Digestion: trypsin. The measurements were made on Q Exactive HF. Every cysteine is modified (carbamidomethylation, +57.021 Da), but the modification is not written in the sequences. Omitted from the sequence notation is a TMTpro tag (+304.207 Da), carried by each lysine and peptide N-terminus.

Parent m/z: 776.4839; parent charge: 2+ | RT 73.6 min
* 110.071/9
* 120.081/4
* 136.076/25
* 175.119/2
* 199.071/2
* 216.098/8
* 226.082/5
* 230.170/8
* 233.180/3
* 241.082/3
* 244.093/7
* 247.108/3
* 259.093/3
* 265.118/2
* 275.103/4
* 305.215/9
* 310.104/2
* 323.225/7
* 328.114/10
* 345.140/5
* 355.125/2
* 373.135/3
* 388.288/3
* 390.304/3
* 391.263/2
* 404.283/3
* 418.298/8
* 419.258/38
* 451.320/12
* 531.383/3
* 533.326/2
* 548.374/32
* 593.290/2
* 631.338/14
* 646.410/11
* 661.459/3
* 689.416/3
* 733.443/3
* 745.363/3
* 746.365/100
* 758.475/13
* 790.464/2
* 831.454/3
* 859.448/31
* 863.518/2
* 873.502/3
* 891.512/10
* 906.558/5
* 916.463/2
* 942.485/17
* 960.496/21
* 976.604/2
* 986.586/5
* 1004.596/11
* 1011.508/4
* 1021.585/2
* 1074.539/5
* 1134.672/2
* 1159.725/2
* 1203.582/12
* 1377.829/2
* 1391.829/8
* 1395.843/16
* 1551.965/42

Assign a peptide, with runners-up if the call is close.
LLDSGTLPK
Reliability: near certain

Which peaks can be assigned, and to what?
y1+ 451.320
y2+ 548.374
y3+ 661.459
y6+ 906.558
y7+ 1021.585
y8+ 1134.672
b1+ 418.298
b2+ 531.383
b3+ 646.410
b4+ 733.443
b5+ 790.464
b6+ 891.512
b7+ 1004.596
b6-H2O+ 873.502
b7-H2O+ 986.586
a1+ 390.304
a6+ 863.518
a7+ 976.604
p+ 1551.965
cleaved tag 305.215

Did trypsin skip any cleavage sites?
No site was missed.

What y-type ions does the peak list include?
y1, y2, y3, y6, y7 and y8.

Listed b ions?
b1, b2, b3, b4, b5, b6 and b7.